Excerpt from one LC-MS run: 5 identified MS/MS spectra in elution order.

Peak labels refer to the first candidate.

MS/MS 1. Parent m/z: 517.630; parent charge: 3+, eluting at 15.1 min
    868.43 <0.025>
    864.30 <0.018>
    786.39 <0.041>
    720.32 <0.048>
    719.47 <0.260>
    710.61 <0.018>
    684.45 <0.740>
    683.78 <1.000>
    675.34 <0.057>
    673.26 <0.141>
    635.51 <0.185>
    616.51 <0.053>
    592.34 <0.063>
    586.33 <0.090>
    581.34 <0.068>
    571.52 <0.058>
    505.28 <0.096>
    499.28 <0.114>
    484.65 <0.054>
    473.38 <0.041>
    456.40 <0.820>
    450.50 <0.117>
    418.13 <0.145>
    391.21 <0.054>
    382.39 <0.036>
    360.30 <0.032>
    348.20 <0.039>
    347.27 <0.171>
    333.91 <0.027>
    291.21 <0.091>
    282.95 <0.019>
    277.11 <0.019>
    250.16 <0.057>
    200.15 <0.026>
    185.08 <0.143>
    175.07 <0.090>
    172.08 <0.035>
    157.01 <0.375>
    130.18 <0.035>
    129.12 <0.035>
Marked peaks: 157.01 [a2 or y1-H2O], 175.07 [y1], 185.08 [b2], 250.16 [y4++], 450.50 [y12-H2O+++ or y12-NH3+++], 456.40 [y12+++], 499.28 [y4], 571.52 [y10++], 586.33 [y5], 635.51 [y11++], 673.26 [y6], 683.78 [y12++], 719.47 [y13++], 786.39 [y7]
Proposed peptides:
- IAPQRAQISSPNLR (high, 99%)
Molecular formula: C66H115N23O20; Matched intensity: 63%; Measured neutral mass: 1549.868 Da

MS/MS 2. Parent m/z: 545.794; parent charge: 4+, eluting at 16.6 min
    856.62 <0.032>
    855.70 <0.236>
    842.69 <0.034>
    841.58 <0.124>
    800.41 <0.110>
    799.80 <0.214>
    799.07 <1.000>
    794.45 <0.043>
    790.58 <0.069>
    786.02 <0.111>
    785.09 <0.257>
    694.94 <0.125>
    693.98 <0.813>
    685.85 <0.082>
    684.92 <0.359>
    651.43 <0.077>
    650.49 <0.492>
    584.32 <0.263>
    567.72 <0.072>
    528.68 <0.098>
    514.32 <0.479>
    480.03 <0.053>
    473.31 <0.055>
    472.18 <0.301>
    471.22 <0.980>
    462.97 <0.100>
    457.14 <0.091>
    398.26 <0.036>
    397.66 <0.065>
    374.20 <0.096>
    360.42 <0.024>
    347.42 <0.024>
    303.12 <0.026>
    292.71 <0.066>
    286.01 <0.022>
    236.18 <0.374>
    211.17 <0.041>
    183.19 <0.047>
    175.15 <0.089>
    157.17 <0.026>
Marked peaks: 157.17 [y1-H2O], 175.15 [y1], 236.18 [y4++], 292.71 [y5++], 303.12 [y2], 374.20 [y3], 397.66 [y7++], 398.26 [b4], 457.14 [b9++ or b14-H2O+++], 462.97 [b14+++], 471.22 [y4], 472.18 [y4 13C], 584.32 [y5], 650.49 [b13++], 684.92 [b14-H2O++], 693.98 [b14++], 794.45 [y7], 799.07 [b16++], 855.70 [b17++]
Proposed peptides:
- GRLAERAASQGSDSPLLPAQR (high, 99%)
Molecular formula: C90H154N32O31; Matched intensity: 72%; Measured neutral mass: 2179.147 Da

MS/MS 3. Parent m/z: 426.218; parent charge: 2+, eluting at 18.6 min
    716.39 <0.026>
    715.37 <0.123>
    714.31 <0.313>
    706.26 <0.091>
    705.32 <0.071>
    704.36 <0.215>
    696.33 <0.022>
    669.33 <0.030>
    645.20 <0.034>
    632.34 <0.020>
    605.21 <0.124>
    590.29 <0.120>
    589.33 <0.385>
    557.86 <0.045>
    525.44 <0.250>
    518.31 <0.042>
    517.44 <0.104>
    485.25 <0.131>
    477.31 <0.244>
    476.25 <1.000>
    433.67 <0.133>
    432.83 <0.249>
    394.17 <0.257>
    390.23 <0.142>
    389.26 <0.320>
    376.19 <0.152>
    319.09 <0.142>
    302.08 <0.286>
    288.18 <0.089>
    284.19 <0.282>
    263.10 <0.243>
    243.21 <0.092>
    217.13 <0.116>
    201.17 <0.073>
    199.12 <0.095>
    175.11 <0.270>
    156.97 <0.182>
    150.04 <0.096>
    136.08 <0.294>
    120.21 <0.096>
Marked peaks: 175.11 [y1], 263.10 [b2], 288.18 [y2], 376.19 [b3], 389.26 [y3], 476.25 [y4], 477.31 [y4 13C], 589.33 [y5], 590.29 [y5 13C], 704.36 [y6], 705.32 [y6 13C]
Proposed peptides:
- M[Oxidation]DISTLR (high, 99%)
Molecular formula: C34H62N10O13S; Matched intensity: 44%; Measured neutral mass: 850.421 Da

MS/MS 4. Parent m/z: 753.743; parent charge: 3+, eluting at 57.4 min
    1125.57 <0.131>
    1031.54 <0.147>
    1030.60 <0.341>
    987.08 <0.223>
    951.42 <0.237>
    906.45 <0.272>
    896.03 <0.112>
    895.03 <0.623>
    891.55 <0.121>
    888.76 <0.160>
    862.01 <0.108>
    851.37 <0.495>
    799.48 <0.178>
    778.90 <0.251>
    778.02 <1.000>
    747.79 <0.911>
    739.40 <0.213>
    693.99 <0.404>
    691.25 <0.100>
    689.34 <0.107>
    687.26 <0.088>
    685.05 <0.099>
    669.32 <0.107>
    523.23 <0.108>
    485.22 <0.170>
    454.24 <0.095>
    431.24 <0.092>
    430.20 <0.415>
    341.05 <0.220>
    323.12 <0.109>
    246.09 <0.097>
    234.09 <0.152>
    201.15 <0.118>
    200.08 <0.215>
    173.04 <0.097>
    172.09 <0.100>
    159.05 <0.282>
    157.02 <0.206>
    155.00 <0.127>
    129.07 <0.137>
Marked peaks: 129.07 [y1-H2O], 172.09 [a2], 200.08 [b2], 234.09 [y2], 341.05 [b4-NH3], 430.20 [y4], 431.24 [y4 13C], 454.24 [b5-NH3], 685.05 [y13-H2O++], 693.99 [y13++], 739.40 [y7], 747.79 [precursor-H2O+++], 778.02 [y15++], 851.37 [y16++], 895.03 [y17++], 906.45 [b18-H2O++], 951.42 [y18++], 987.08 [y19++], 1030.60 [y20++]
Proposed peptides:
- QASALSFPAPPSRPLPPDPVSK (fairly high, 90%)
Molecular formula: C103H163N27O30; Matched intensity: 68%; Measured neutral mass: 2258.207 Da

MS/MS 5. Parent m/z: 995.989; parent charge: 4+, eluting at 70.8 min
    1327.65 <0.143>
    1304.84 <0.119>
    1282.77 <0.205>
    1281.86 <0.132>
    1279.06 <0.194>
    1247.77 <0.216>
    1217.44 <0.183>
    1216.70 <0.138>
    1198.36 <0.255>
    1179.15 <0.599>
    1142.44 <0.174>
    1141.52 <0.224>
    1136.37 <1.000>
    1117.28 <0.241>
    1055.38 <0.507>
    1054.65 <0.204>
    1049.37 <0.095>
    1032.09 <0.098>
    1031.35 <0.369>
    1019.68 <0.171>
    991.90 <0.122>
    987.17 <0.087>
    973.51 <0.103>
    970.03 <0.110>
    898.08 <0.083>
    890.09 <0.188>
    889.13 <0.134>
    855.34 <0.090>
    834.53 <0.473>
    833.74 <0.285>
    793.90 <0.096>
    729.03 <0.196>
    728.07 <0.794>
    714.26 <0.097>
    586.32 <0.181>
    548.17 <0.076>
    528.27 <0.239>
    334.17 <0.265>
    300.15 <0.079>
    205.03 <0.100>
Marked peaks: 205.03 [b2], 334.17 [b3], 528.27 [y5], 548.17 [a5], 728.07 [y7 or y14++], 793.90 [b14++], 833.74 [y16++], 890.09 [b8], 898.08 [y17++], 970.03 [y26+++], 987.17 [b9], 1019.68 [y19++], 1031.35 [y28+++], 1136.37 [y31+++], 1141.52 [y21++], 1179.15 [y32+++], 1216.70 [y33+++], 1247.77 [y23++]
Proposed peptides:
- FGELEGWAPSHYLVLDENEQPDPSGKELDTVPAKGR (high, 99%)
Molecular formula: C177H266N46O59; Matched intensity: 56%; Measured neutral mass: 3979.927 Da

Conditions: Species of origin: Homo sapiens. Interactome study of the invadopodia scaffold protein TKS5 (SH3PXD2A) in MDA-MB-231 breast cancer cells plated for 90 min on fibrillar type I collagen. Anti-GFP immunoprecipitates from cells stably expressing TKS5-GFP were compared with those from parental cells not expressing TKS5-GFP, in biological triplicate. Recorded for this sample: strain: MDA-MB-231; material: cell lysate; treatment: plated on fibrillar type I collagen; time: 90 min on collagen; extract: anti-GFP immunoprecipitation (GFP-Trap), on-bead digest. The proteins were cleaved with trypsin. The instrument was Orbitrap Fusion, and the fragmentation method was HCD. MS2 resolution: low (0.5 m/z tolerance).